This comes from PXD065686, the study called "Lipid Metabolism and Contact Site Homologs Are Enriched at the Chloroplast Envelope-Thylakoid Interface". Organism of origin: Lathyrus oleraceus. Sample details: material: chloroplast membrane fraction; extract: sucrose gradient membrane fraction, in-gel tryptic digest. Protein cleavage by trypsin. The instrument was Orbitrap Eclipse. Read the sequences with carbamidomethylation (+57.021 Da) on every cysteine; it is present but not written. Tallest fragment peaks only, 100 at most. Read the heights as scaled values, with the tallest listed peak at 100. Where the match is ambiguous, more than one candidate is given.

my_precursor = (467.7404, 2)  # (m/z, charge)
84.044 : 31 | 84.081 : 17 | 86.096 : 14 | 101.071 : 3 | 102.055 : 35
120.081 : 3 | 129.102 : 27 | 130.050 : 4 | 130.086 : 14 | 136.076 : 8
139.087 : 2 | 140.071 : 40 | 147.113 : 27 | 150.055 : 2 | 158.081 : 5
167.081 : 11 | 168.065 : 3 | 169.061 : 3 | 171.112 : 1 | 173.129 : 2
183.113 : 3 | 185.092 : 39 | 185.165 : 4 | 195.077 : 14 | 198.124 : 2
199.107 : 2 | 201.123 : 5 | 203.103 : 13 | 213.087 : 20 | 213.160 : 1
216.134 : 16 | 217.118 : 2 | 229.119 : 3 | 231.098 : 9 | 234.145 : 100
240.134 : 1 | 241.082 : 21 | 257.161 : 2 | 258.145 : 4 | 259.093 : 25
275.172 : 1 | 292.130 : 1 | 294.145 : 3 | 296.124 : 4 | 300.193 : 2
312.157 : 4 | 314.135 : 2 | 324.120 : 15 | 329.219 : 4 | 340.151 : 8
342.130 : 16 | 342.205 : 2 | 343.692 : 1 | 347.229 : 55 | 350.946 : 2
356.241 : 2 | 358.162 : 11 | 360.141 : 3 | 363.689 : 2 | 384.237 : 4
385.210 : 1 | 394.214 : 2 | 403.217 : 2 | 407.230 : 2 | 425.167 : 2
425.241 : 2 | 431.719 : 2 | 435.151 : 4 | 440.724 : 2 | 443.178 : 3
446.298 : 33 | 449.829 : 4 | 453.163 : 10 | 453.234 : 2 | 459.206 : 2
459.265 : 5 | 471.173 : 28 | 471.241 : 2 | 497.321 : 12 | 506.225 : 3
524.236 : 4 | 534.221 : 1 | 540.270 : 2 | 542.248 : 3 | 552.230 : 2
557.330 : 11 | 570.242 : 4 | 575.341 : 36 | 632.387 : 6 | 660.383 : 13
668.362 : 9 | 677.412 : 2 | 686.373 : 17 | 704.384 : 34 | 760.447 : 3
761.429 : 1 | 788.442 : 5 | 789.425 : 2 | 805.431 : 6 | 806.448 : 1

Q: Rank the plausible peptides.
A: ETEEVISK
P(correct): 99%
Not ruled out: -

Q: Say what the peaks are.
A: 84.044 = Imm-E-18, 84.081 = Imm-K-17, 86.096 = Imm-L/I, 102.055 = a1, 129.102 = y1-18, 130.086 = y1-17, 147.113 = y1, 173.129 = internal IS-28, 183.113 = internal IS-18, 185.165 = internal VI-28, 201.123 = internal IS, 203.103 = a2, 213.087 = b2-18, 213.160 = internal VI, 216.134 = y2-18, 217.118 = y2-17, 229.119 = internal EV, 231.098 = b2, 234.145 = y2, 241.082 = internal EE-18, 259.093 = internal EE, 300.193 = internal VIS, 329.219 = y3-18, 340.151 = internal EEV-18, 342.130 = b3-18, 342.205 = internal EVI, 343.692 = y6-18(2+), 347.229 = y3, 358.162 = internal EEV, 360.141 = b3, 394.214 = y7-18(2+), 403.217 = y7(2+), 446.298 = y4, 459.206 = internal TEEV, 471.173 = b4-18, 557.330 = y5-18, 570.242 = b5-18, 575.341 = y5, 686.373 = y6-18, 704.384 = y6, 805.431 = y7
Likely also present: RNILYQK, charge 2, m/z 467.78; its peaks: 275.172 = y2, 384.237 = b3, 497.321 = b4, 660.383 = b5, 788.442 = b6